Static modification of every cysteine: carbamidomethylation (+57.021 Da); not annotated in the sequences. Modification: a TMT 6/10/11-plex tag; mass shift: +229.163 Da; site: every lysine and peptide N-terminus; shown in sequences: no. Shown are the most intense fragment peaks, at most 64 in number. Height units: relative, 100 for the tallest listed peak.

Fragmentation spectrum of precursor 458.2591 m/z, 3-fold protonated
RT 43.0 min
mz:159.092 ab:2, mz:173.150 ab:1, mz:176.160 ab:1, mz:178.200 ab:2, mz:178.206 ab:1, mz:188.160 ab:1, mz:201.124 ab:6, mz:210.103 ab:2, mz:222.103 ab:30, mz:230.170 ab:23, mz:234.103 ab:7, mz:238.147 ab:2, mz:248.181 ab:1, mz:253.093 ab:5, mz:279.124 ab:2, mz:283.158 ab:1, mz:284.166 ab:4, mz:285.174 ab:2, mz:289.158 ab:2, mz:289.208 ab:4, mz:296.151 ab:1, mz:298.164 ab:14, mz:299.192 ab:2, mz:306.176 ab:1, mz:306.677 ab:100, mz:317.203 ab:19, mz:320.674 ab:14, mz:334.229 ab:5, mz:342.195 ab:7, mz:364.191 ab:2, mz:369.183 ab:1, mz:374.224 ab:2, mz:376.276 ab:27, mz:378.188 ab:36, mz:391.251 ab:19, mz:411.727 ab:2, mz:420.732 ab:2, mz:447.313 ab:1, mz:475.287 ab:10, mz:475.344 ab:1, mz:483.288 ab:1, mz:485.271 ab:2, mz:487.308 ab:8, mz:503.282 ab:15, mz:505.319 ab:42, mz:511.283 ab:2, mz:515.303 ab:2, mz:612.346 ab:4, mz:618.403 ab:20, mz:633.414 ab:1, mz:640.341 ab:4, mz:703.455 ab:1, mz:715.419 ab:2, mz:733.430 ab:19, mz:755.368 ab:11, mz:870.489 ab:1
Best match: SWHDIEK, probability 99%
Elemental formula: C57[13C]8H99N13[15N]2O17
Error: +0.2 ppm
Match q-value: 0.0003
Stretches of unproven order: none
Interpreted peaks: {"376.276": "y1", "505.319": "y2", "618.403": "y3", "733.430": "y4", "870.489": "y5", "317.203": "b1", "503.282": "b2", "640.341": "b3", "320.674": "b3 2+", "755.368": "b4", "378.188": "b4 2+", "487.308": "y2-H2O", "715.419": "y4-H2O", "485.271": "b2-H2O", "369.183": "b4-H2O 2+", "289.208": "a1", "475.287": "a2", "612.346": "a3", "253.093": "internal-HD", "159.092": "immonium W", "230.170": "intact tag"}

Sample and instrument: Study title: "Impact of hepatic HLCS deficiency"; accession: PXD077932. The origin of the sample is Mus musculus. Recorded for this sample: run type: fraction series; material: liver; genotype: Hlcs floxed; time: 24 h fasted; tmt mix: eGFP-injected control and iCre-injected Hlcs liver knockout; fraction: 3. Protein digestion was performed with trypsin. These are HCD spectra acquired on Orbitrap Fusion Lumos.